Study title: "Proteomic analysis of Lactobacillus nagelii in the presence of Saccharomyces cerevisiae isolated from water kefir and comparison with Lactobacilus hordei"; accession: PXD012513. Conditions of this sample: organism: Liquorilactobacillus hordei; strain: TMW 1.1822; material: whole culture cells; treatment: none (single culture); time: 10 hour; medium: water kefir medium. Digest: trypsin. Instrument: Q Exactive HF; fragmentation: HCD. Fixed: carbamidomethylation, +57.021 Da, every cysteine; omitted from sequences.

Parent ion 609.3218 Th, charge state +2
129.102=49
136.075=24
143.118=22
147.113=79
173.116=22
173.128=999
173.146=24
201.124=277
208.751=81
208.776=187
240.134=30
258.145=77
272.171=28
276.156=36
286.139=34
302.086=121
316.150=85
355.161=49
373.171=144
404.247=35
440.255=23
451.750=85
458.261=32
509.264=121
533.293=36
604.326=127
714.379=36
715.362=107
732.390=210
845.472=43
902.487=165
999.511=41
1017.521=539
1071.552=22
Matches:
* SIDGIQAEKEK (99%)
Modifications: none | Molecular formula: C51H88N14O20 | Explained intensity: 85% | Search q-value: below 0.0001 | Taxon: Liquorilactobacillus hordei | Measured neutral mass: 1216.629 Da
Peaks accounted for: 129.10 -> y1-H2O+ | 147.11 -> y1+ | 173.13 -> a2+ | 201.12 -> b2+ | 258.15 -> y2-H2O+ | 276.16 -> y2+ | 286.14 -> int(IDG) | 316.15 -> b3+ | 355.16 -> b4-H2O+ | 373.17 -> b4+ | 404.25 -> y3+ | 451.75 -> y8++ | 509.26 -> y9++ | 533.29 -> y4+ | 604.33 -> y5+ | 714.38 -> y6-H2O+ | 715.36 -> y6-NH3+ | 732.39 -> y6+ | 845.47 -> y7+ | 902.49 -> y8+ | 999.51 -> y9-H2O+ | 1017.52 -> y9+